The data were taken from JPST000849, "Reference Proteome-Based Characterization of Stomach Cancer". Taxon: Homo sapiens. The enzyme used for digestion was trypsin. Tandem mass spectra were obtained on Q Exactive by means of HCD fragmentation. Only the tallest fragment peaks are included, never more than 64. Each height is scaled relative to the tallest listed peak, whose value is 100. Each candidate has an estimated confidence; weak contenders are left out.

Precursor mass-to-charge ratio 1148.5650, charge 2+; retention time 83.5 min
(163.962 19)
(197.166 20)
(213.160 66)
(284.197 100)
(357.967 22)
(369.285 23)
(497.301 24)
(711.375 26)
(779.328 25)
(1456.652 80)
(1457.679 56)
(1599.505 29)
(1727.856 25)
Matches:
#1 VIAINVDDPDAANYNDINDVK[Label:13C(6)15N(2)] - 60%
Neutral mass: 2295.115 Da
Fragment ions: 213.160 -> b2; 284.197 -> b3; 711.375 -> y6; 1456.652 -> y13